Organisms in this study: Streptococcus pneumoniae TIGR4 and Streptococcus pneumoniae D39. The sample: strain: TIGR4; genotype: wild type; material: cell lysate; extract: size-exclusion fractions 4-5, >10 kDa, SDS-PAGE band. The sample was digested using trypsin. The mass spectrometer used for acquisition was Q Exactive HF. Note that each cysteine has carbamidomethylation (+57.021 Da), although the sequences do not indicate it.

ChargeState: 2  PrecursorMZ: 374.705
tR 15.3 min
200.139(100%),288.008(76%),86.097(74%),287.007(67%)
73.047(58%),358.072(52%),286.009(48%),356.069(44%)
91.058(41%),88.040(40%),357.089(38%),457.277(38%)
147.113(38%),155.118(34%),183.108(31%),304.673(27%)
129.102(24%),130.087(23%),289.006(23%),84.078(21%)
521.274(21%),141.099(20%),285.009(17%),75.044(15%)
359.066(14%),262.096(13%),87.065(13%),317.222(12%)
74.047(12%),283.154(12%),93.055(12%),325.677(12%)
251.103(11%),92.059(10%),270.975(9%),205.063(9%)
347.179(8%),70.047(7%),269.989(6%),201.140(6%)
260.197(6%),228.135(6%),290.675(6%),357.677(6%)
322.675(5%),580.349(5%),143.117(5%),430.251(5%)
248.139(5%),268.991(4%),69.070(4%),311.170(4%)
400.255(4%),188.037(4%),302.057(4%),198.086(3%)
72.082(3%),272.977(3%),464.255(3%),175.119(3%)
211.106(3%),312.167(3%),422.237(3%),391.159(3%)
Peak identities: 86.097 (imm L/I) | 129.102 (y1-H2O) | 130.087 (y1-NH3) | 147.113 (y1) | 200.139 (a2) | 211.106 (b2-NH3) | 228.135 (b2) | 260.197 (y2) | 317.222 (y3) | 400.255 (y4-CH4SO) | 457.277 (y5-CH4SO) | 464.255 (y4) | 521.274 (y5)
Best match: NIGM(+15.99)GIK, confident
Modified residues: oxidation on M4
Molecular formula: C31H57N9O10S
Bond coverage: 5 of 6
Protein match: Aminopeptidase (pepN, A0A0H2ZN13)